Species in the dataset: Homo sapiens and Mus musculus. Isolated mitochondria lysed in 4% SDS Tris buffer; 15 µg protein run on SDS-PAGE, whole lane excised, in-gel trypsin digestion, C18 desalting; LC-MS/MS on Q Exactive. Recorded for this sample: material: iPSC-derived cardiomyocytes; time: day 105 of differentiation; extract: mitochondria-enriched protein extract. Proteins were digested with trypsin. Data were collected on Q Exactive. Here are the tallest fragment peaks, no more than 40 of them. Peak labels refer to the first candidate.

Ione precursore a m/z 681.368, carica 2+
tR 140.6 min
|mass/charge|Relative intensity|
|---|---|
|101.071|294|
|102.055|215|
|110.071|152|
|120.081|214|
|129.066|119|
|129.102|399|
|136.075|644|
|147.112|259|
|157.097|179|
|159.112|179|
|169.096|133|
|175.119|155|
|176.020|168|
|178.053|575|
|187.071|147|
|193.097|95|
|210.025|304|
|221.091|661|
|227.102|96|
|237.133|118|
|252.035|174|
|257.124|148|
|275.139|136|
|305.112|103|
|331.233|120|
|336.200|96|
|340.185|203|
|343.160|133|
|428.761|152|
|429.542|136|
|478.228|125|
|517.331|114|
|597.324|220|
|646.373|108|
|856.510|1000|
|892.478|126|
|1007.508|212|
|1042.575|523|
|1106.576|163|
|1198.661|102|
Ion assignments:
y8: 856.51
b2: 221.09
imm Y: 136.08
y10: 1042.58
y1-18: 129.10
y1: 147.11
internal-PLESVA: 597.32
imm E: 102.06
internal-EPL: 340.19
internal-GV: 157.10
y8^2: 428.76
internal-GE: 187.07
internal-GVGE: 343.16
y3: 331.23
y5: 517.33
y6: 646.37
y12: 1198.66
internal-EP: 227.10
a2: 193.10
Sequences that fit:
* YGVGEPLESVAIK, probability 0.99
Monoisotopic mass: 1360.7238 Da | Matched intensity: 58% | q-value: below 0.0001 | Protein's organism: Homo sapiens | Measured neutral mass: 1360.721 Da | Order not shown by the fragments: G4-E5, P6-L7, S9-V10, A11-I12